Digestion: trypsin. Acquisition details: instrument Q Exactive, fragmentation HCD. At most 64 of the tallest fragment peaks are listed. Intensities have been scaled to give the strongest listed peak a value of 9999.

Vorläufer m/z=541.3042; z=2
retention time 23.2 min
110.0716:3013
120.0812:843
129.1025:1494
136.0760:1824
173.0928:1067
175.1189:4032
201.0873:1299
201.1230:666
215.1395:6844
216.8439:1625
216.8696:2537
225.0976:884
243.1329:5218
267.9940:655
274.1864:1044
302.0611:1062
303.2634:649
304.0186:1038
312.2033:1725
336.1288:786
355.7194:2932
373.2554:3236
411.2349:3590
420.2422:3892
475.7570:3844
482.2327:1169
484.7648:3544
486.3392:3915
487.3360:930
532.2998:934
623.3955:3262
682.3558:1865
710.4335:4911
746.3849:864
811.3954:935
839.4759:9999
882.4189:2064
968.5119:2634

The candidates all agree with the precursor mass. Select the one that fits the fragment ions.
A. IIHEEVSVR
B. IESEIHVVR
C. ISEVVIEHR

Candidate B: IESEIHVVR.

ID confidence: probable, 90%
Identified fragments:
| m/z | ion |
|---|---|
| 175.1189 | y1 |
| 274.1864 | y2 |
| 373.2554 | y3 |
| 623.3955 | y5 |
| 312.2033 | y5^2 |
| 839.4759 | y7 |
| 420.2422 | y7^2 |
| 968.5119 | y8 |
| 484.7648 | y8^2 |
| 243.1329 | b2 |
| 411.2349 | y7-H2O^2 |
| 475.7570 | y8-H2O^2 |
| 215.1395 | a2 |
| 532.2998 | prec-H2O^2 |
| 110.0716 | H immonium |